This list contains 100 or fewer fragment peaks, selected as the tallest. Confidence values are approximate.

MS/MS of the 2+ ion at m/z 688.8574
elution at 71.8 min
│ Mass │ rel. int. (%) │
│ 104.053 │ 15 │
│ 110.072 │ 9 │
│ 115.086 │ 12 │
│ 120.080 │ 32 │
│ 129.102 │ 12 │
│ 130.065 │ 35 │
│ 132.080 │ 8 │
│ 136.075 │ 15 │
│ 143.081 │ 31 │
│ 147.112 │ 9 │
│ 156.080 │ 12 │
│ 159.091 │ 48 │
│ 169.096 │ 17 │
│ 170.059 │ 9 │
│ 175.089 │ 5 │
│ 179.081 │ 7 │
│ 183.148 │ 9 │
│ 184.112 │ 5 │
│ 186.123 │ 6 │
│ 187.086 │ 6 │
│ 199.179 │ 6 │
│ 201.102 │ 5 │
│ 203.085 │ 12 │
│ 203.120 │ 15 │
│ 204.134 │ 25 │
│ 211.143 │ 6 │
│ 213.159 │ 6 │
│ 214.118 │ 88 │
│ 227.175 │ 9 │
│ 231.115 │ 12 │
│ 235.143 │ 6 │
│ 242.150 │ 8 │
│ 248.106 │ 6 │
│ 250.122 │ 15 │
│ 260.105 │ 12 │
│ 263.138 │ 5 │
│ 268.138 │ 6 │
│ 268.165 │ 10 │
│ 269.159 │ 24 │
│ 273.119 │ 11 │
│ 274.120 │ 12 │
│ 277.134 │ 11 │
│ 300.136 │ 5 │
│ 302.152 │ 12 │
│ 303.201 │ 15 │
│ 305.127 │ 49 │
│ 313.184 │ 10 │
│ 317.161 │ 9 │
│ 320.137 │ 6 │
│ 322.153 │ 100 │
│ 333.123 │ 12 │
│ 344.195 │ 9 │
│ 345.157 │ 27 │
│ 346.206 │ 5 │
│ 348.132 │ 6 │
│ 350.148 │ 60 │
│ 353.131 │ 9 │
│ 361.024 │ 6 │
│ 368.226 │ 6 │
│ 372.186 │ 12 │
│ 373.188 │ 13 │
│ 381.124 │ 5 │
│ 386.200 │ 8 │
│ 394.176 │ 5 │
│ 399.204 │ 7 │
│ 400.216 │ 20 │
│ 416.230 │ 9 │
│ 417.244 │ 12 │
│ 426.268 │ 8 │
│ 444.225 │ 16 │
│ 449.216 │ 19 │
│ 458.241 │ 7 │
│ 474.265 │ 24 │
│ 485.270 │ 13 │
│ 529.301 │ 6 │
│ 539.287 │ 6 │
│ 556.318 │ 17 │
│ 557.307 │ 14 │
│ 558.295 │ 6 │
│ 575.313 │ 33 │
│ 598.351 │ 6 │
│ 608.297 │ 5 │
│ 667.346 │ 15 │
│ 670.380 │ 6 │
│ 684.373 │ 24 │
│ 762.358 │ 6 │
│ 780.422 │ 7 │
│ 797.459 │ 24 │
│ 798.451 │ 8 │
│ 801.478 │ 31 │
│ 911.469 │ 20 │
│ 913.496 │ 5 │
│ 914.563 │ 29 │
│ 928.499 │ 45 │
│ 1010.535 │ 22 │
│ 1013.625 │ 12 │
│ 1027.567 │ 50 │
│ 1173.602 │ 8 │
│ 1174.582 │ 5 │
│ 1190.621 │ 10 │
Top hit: WYVMIQRPLGN [0.99]
Modified residues: none
Chemical formula: C64H97N17O15S
Theoretical neutral mass: 1375.7071 Da
Mass error: -5.0 ppm
Share of listed intensity explained: 35%
Bonds covered: 7 of 10
Termini: one end was not made by the enzyme
Order taken from the database: P8-N11
Assignments: 104.053 imm. M, 136.075 imm. Y, 159.091 imm. W, 268.165 internal PLG, 322.153 a2, 350.148 b2, 373.188 internal MIQ, 394.176 internal YVM, 400.216 y4, 449.216 b3, 539.287 y5-NH3, 556.318 y5, 667.346 y6-NH3, 684.373 y6, 797.459 y7, 911.469 y8-NH3, 928.499 y8, 1010.535 y9-NH3, 1027.567 y9, 1173.602 y10-NH3, 1190.621 y10

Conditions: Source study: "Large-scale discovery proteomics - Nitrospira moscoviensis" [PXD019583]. Sample species: Nitrospira moscoviensis. Experimental condition: run type: fraction series; strain: M-1; genome: NZ_CP011801.1; material: cells; medium: NOB mineral salts medium with nitrite; setting: membrane bioreactor, steady state; extract: soluble protein fraction, high pH reversed-phase fractionated; fraction: high pH fraction 8. Protease used: trypsin. Acquisition was done on Q Exactive.